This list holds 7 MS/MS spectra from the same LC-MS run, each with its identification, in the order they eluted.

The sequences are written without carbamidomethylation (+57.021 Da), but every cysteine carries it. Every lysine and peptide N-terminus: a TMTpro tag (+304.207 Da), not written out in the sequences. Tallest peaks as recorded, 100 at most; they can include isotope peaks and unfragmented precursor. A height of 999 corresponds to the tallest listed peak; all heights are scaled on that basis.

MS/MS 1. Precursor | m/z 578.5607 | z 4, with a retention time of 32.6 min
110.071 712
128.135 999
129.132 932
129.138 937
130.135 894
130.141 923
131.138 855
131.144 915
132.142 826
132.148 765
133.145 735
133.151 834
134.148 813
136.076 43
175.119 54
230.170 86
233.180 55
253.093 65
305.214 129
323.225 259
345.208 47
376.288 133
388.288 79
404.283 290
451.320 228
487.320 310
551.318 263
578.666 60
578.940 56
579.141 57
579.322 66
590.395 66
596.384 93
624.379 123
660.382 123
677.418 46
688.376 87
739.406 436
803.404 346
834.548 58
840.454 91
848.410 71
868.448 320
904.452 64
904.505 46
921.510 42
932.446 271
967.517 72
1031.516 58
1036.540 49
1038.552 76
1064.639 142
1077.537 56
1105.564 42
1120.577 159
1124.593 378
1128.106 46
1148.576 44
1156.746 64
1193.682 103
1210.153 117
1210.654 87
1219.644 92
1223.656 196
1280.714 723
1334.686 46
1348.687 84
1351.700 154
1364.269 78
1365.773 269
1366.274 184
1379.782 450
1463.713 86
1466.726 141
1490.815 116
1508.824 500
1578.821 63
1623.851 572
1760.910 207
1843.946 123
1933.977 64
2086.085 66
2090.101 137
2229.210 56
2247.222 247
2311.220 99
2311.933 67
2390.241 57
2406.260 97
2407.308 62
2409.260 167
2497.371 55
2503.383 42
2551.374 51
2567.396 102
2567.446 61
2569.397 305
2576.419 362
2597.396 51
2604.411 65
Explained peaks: imm. H 110.071 | tag reporter 128.135 | tag reporter 129.132 | tag reporter 129.138 | tag reporter 130.135 | tag reporter 130.141 | tag reporter 131.138 | tag reporter 131.144 | tag reporter 132.142 | tag reporter 132.148 | tag reporter 133.145 | tag reporter 133.151 | tag reporter 134.148 | internal-HD 253.093 | intact tag 305.214 | a1 376.288 | b1 404.283 | y1 451.320 | b2-CH4SO 487.320 | b2 551.318 | y2-NH3 590.395 | b3-CH4SO 624.379 | a3 660.382 | b3 688.376 | b4-CH4SO 739.406 | b4 803.404 | y4 834.548 | b5-CH4SO 868.448 | a5 904.452 | b5 932.446 | b6-CH4SO 967.517 | b6 1031.516 | y6 1064.639 | y7 1193.682 | y8 1280.714 | y9 1379.782 | y10-H2O 1490.815 | y10 1508.824 | y11 1623.851 | y12 1760.910 | y13-CH4SO 1843.946 | p 2311.220
Top hit: VM(ox)HDEVSETENIRK - 0.99
Calculated monoisotopic mass: 2310.2135 Da | Precursor mass error: +0.1 ppm | Cleavages seen: 10 of 13 | Measured neutral mass: 2310.214 Da

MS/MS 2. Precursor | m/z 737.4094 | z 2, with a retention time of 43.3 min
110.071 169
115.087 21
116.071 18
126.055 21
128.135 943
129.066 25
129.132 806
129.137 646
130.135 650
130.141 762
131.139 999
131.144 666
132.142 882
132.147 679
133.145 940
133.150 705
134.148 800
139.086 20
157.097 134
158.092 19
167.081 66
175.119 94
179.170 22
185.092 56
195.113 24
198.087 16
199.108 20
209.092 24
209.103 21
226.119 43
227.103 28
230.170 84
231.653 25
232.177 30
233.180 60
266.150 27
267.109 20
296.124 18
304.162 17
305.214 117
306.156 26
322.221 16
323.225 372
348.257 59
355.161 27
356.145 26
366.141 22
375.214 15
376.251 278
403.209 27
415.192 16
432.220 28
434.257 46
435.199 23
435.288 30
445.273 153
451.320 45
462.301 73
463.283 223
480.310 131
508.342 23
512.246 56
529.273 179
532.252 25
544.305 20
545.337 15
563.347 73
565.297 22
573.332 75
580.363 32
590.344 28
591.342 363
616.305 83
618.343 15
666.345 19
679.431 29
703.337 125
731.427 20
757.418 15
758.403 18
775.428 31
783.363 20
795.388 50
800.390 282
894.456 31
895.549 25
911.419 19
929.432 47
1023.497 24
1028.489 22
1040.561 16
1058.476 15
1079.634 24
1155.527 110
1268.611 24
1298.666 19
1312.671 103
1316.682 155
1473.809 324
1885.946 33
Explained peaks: tag reporter 128.135 | tag reporter 129.132 | tag reporter 129.137 | tag reporter 130.135 | tag reporter 130.141 | tag reporter 131.139 | tag reporter 131.144 | tag reporter 132.142 | tag reporter 132.147 | tag reporter 133.145 | tag reporter 133.150 | tag reporter 134.148 | intact tag 305.214 | b1 434.257 | y1 451.320 | b2 565.297 | y2 580.363 | b3 666.345 | y3 679.431 | b4 795.388 | b5 894.456 | b6 1023.497 | y6 1040.561 | p 1473.809
Top hit: EMTEVEK - 0.90
Calculated monoisotopic mass: 1472.8042 Da | Precursor mass error: +0.0 ppm | Cleavages seen: 6 of 6 | Measured neutral mass: 1472.804 Da

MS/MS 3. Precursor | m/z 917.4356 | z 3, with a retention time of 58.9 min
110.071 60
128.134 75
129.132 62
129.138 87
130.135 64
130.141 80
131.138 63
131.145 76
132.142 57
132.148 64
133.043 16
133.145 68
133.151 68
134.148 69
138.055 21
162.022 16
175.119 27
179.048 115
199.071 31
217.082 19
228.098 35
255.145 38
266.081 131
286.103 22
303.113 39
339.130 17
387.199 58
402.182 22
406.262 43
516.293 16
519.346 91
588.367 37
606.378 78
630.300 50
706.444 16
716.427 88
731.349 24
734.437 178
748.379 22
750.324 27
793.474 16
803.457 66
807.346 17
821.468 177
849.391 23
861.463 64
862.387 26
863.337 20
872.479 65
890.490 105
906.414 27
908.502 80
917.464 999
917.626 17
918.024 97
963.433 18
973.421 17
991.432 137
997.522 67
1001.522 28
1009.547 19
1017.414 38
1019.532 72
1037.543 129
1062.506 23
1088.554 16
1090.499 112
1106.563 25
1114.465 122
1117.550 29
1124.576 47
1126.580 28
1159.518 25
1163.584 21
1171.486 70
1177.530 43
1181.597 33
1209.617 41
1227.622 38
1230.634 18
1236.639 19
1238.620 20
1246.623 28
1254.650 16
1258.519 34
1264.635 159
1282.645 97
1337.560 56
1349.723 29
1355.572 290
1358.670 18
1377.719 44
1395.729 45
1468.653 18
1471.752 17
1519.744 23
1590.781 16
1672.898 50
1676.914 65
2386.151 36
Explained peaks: imm. H 110.071 | tag reporter 128.134 | tag reporter 129.132 | tag reporter 129.138 | tag reporter 130.135 | tag reporter 130.141 | tag reporter 131.138 | tag reporter 131.145 | tag reporter 132.142 | tag reporter 132.148 | imm. C(cam) 133.043 | tag reporter 133.145 | tag reporter 133.151 | tag reporter 134.148 | y1 179.048 | internal-SE-H2O 199.071 | internal-SE 217.082 | y2 266.081 | b1 406.262 | b2 519.346 | b3-H2O 588.367 | b3 606.378 | a4 706.444 | b4-H2O 716.427 | b4 734.437 | a5 793.474 | b5-H2O 803.457 | b5 821.468 | y7 863.337 | b6-H2O 890.490 | b6 908.502 | a7 1009.547 | y9 1017.414 | b7-H2O 1019.532 | b7 1037.543 | b8-H2O 1106.563 | y10 1114.465 | b8 1124.576 | b9-H2O 1163.584 | y11 1171.486 | b9 1181.597 | a10 1254.650 | y12 1258.519 | b10-H2O 1264.635 | b10 1282.645 | y13-H2O 1337.560 | y13 1355.572 | b11-H2O 1377.719 | b11 1395.729 | y14 1468.653 | b21 2386.151
Top hit: TLSQSSESGTLPSGPPGHTMEVSC - 0.99
Calculated monoisotopic mass: 2749.2860 Da | Precursor mass error: -0.4 ppm | Cleavages seen: 19 of 23 | Measured neutral mass: 2749.285 Da

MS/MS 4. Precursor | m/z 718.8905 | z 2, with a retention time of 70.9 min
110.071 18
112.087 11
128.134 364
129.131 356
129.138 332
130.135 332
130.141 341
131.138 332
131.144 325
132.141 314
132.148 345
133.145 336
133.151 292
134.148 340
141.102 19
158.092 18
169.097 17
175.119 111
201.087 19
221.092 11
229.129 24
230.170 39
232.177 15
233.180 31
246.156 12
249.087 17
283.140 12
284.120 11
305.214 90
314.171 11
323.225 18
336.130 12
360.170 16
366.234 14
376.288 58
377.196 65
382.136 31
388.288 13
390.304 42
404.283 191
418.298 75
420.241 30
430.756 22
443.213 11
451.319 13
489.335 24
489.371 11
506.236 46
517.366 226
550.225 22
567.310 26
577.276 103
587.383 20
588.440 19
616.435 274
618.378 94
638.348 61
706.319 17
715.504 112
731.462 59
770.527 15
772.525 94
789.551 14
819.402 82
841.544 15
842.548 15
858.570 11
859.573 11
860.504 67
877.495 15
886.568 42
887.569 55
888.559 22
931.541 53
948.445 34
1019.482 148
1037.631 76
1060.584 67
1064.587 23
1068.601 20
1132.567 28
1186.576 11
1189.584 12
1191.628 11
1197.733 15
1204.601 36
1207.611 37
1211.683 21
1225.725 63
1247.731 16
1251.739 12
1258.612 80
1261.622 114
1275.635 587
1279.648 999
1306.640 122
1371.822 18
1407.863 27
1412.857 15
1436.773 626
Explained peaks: imm. R-NH3 112.087 | tag reporter 128.134 | tag reporter 129.131 | tag reporter 129.138 | tag reporter 130.135 | tag reporter 130.141 | tag reporter 131.138 | tag reporter 131.144 | tag reporter 132.141 | tag reporter 132.148 | tag reporter 133.145 | tag reporter 133.151 | tag reporter 134.148 | y1-NH3 158.092 | y1 175.119 | y2-NH3 229.129 | y2 246.156 | intact tag 305.214 | y3-NH3 360.170 | y3 377.196 | a1 390.304 | b1 418.298 | b2 489.335 | y4 506.236 | y5 577.276 | b3 618.378 | y6 706.319 | b4 731.462 | y7 819.402 | b5 860.504 | b6 931.541 | y8 948.445 | y9 1019.482 | b7 1060.584 | b8 1191.628 | p 1436.773
Top hit: IAEIEAEMAR - 0.99
Calculated monoisotopic mass: 1435.7666 Da | Precursor mass error: -0.1 ppm | Cleavages seen: 9 of 9 | Measured neutral mass: 1435.766 Da

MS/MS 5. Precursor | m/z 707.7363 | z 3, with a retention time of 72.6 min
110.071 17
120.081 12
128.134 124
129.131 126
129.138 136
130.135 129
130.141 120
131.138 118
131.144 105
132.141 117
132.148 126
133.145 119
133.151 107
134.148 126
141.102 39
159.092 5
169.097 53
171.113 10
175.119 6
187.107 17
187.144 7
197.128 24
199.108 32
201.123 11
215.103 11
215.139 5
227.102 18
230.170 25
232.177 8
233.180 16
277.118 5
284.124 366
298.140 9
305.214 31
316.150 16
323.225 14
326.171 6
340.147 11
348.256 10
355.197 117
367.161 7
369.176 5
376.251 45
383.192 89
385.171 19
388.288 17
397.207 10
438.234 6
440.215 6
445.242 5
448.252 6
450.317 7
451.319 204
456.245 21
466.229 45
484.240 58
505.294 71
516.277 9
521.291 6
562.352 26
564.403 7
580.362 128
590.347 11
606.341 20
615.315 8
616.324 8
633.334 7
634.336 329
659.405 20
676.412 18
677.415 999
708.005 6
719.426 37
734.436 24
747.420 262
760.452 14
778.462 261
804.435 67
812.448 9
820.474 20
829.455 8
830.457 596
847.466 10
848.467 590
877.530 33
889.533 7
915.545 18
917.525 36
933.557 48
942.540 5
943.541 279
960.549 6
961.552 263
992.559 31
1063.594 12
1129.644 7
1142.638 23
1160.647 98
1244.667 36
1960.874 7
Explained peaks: tag reporter 128.134 | tag reporter 129.131 | tag reporter 129.138 | tag reporter 130.135 | tag reporter 130.141 | tag reporter 131.138 | tag reporter 131.144 | tag reporter 132.141 | tag reporter 132.148 | tag reporter 133.145 | tag reporter 133.151 | tag reporter 134.148 | internal-PA-CO 141.102 | internal-PA 169.097 | internal-TP-CO 171.113 | internal-DV-CO 187.107 | internal-IT-CO 187.144 | internal-IT-H2O 197.128 | internal-TP 199.108 | internal-VT 201.123 | internal-DV 215.103 | internal-IT 215.139 | internal-PE 227.102 | internal-PAD 284.124 | internal-DVT-H2O 298.140 | intact tag 305.214 | internal-DVT 316.150 | a1 348.256 | b1 376.251 | internal-PADV 383.192 | internal-IPAD 397.207 | y1 451.319 | internal-PADVT 484.240 | b2 505.294 | y2-H2O 562.352 | y2 580.362 | a3 606.341 | b3 634.336 | y3-H2O 659.405 | y3 677.415 | a4 719.426 | b4 747.420 | y4-H2O 760.452 | y4 778.462 | a5 820.474 | b5-H2O 830.457 | b5 848.467 | y5 877.530 | a6 933.557 | b6-H2O 943.541 | b6 961.552 | y6 992.559 | y7 1063.594 | b8 1129.644 | y8-H2O 1142.638 | y8 1160.647 | b9 1244.667
Top hit: AEEITIPADVTPEK - 0.99
Calculated monoisotopic mass: 2120.1862 Da | Precursor mass error: +0.4 ppm | Cleavages seen: 13 of 13 | Measured neutral mass: 2120.187 Da

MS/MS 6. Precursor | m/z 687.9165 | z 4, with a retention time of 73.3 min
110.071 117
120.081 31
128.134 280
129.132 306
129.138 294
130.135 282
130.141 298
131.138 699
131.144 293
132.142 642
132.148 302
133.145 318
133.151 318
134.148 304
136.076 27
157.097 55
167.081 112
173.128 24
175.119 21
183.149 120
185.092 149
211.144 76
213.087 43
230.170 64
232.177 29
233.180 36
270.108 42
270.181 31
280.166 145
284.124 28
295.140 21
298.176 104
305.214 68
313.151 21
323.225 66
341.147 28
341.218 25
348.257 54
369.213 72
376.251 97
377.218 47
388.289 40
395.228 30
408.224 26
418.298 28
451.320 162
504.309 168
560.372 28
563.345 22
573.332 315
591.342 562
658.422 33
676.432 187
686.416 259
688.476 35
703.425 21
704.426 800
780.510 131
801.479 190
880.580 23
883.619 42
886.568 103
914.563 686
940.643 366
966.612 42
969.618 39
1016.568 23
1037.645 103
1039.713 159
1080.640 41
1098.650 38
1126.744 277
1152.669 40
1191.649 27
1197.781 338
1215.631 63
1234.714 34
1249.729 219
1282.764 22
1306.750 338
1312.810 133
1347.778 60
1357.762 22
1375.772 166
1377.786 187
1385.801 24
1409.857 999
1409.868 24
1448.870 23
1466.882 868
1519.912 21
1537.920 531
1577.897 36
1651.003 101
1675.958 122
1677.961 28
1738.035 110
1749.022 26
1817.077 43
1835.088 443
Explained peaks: tag reporter 128.134 | tag reporter 129.132 | tag reporter 129.138 | tag reporter 130.135 | tag reporter 130.141 | tag reporter 131.138 | tag reporter 131.144 | tag reporter 132.142 | tag reporter 132.148 | tag reporter 133.145 | tag reporter 133.151 | tag reporter 134.148 | internal-VG 157.097 | internal-PS-H2O 167.081 | internal-LP-CO 183.149 | internal-PS 185.092 | internal-LP 211.144 | internal-PD 213.087 | internal-GPD 270.108 | internal-SLP-H2O 280.166 | internal-PDA 284.124 | internal-SLP 298.176 | intact tag 305.214 | internal-AGPD 341.147 | a1 348.257 | internal-PSLA 369.213 | b1 376.251 | internal-PLPS 395.228 | y1 451.320 | b2 504.309 | a3 563.345 | b3-H2O 573.332 | b3 591.342 | a4 676.432 | b4 704.426 | b5 801.479 | y2 883.619 | a6 886.568 | b6 914.563 | y3 940.643 | y4 1039.713 | b8-H2O 1080.640 | b8 1098.650 | y5 1126.744 | y6 1197.781 | b10 1282.764 | y7 1312.810 | y8 1409.857 | y9-H2O 1448.870 | y9 1466.882 | y10-H2O 1519.912 | y10 1537.920 | y11 1651.003 | y12 1738.035 | y13-H2O 1817.077 | y13 1835.088
Top hit: AQSLPLPSLAGPDASVGKK - 0.99
Calculated monoisotopic mass: 2747.6367 Da | Precursor mass error: +0.1 ppm | Cleavages seen: 18 of 18 | Measured neutral mass: 2747.637 Da

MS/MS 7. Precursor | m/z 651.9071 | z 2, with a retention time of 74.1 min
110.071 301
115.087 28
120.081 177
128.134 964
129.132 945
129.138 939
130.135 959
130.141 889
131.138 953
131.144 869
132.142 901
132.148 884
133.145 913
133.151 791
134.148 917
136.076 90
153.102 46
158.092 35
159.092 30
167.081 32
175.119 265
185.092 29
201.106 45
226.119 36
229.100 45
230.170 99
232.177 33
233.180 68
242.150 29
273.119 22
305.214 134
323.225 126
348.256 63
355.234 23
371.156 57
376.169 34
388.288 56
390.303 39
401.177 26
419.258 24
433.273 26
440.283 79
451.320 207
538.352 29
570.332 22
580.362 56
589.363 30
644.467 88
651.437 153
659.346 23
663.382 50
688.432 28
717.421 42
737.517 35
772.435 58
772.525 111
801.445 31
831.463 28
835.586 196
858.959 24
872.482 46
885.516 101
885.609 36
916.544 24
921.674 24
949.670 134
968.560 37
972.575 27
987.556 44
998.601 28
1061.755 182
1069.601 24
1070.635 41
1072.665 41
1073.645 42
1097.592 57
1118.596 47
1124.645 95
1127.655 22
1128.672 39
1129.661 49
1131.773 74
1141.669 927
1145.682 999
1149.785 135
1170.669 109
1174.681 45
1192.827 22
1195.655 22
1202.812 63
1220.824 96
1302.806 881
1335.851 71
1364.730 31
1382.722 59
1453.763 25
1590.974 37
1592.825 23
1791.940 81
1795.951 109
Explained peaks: tag reporter 128.134 | tag reporter 129.132 | tag reporter 129.138 | tag reporter 130.135 | tag reporter 130.141 | tag reporter 131.138 | tag reporter 131.144 | tag reporter 132.142 | tag reporter 132.148 | tag reporter 133.145 | tag reporter 133.151 | tag reporter 134.148 | y1-NH3 158.092 | y1 175.119 | y2-NH3 273.119 | intact tag 305.214 | a1 390.303 | y3-NH3 401.177 | b3 644.467 | y5 659.346 | y6 772.435 | b4 772.525 | y7 885.516 | b5 885.609 | p 1302.806
Top hit: LLLQLQDR - 0.90
Calculated monoisotopic mass: 1301.7992 Da | Precursor mass error: +0.4 ppm | Cleavages seen: 6 of 7 | Measured neutral mass: 1301.800 Da

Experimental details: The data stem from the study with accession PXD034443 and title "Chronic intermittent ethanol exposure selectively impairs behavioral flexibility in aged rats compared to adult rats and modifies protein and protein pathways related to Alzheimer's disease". The sample analysed here came from Rattus norvegicus. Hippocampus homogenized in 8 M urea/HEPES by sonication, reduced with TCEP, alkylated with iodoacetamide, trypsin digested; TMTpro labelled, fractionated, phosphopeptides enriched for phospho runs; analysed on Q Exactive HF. Recorded for this sample: material: hippocampus; time: aged (70 weeks old at start); tmt mix: ethanol gavage and water gavage rats; fraction: 16. Digestion: trypsin. Measurements were performed with Q Exactive HF as the instrument.